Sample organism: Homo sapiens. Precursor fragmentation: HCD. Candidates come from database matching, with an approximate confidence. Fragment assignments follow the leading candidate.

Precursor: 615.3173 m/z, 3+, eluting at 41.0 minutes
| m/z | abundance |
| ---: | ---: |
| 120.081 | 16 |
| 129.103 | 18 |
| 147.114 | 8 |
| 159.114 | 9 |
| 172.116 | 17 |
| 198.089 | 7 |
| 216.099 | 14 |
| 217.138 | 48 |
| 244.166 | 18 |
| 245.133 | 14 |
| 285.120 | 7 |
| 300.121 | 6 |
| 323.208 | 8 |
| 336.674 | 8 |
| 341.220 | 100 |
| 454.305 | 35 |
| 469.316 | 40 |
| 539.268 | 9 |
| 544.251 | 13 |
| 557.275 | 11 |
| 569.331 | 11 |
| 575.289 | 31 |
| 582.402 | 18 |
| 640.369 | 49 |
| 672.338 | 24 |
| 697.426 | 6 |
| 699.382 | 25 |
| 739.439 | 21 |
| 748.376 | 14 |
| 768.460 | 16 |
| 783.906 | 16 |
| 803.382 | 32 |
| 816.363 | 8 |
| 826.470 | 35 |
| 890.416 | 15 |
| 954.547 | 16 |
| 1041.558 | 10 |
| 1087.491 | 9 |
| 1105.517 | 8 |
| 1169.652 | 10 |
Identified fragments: 147.114: y1, 244.166: y2, 341.220: y3, 454.305: y4, 569.331: y5, 640.369: y6, 739.439: y7, 826.470: y8, 1041.558: y10, 575.289: b5, 672.338: b6, 336.674: b6 2+, 803.382: b7, 890.416: b8, 129.103: y1-H2O, 323.208: y3-H2O, 783.906: y15-H2O 2+, 557.275: b5-H2O, 1087.491: b10-H2O, 544.251: b10-H2O 2+, 198.089: int. SQ-H2O, 216.099: int. SQ, 217.138: int. ML-CO, 245.133: int. ML, 300.121: int. SDP
Peptide call: KMLSDPMSQSVADLPPK
Estimated probability: 99%
Other possibilities: -
Modifications: none | Calculated mass: 1842.9220 Da | Precursor error: +4.4 ppm | Intensity explained: 72% | Taxon: Homo sapiens | Precursor neutral mass: 1842.930 Da